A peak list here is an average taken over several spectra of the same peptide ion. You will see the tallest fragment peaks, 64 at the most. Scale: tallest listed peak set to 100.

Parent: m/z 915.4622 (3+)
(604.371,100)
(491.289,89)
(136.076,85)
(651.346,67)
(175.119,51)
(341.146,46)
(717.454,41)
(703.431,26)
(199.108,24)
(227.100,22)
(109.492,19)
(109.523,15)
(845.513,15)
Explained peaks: [(175.119, "y1"), (651.346, "y5"), (491.289, "b1"), (604.371, "b2"), (717.454, "b3"), (845.513, "b4"), (199.108, "int. EP-CO"), (227.100, "int. EP"), (341.146, "int. PEN"), (136.076, "Y immonium")]
Sequences that fit:
* [iTRAQ8plex]-WILQETYEPENLGTDSFLER 90%
Mods: an iTRAQ 8-plex tag on the N-terminus
Calculated mass: 2743.3648 Da
Cleavages seen: 6 of 19
Protein match: Probable phosphoribosylformylglycinamidine synthase, chloroplastic/mitochondrial (At1g74260, Q9M8D3)
Location: 143-162
Stretches of unproven order: E5-D15, S16-E19

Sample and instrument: Species: Arabidopsis thaliana. MS/MS fragmentation: HCD.